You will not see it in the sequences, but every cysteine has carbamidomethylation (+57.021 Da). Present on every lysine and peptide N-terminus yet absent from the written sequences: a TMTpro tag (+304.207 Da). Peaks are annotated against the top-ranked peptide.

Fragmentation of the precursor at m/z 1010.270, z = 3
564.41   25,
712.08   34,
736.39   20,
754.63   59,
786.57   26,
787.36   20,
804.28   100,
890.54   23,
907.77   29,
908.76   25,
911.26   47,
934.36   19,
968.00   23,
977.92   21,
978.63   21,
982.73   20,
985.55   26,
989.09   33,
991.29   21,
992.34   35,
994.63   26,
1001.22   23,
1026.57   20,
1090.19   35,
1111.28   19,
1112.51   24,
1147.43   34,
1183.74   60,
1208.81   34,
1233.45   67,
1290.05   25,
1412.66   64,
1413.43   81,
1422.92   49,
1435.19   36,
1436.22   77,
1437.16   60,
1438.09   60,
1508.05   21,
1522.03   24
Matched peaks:
y2	564.41
y4	736.39
y6	978.63
y8	1508.05
y8++	754.63
y9++	804.28
y11++	911.26
y15++	1111.28
b4	994.63
b6	1208.81
b8	1422.92
b8++	712.08
b9	1522.03
b11++	1026.57
b13++	1147.43
b15++	1233.45
b16++	1290.05
Ranked matches:
* AKGEVDVDVPKLEGDLK (confidence 0.99)
PTMs: only the fixed ones
Chemical formula: C111[13C]28H234N24[15N]8O40
Calculated mass: 3027.7962 Da
Explained intensity: 43%
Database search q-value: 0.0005
Protein: Neuroblast differentiation-associated protein AHNAK (AHNAK, Q09666)
Species: Homo sapiens
Precursor neutral mass: 3027.788 Da

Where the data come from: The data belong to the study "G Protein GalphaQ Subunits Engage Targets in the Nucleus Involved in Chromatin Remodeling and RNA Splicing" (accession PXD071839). Source species: Homo sapiens. Conditions of this sample: strain: HEK293A; material: cells; extract: streptavidin pulldown of biotinylated proteins; multiplexed conditions: Galphaq(Q209L)-TurboID, Galphaq(wild type)-TurboID, TurboID-CaaX control. The digest was prepared with trypsin. Fragmentation was carried out by CID, with Orbitrap Fusion as the instrument. The fragment scans are low resolution (about ±0.5 m/z).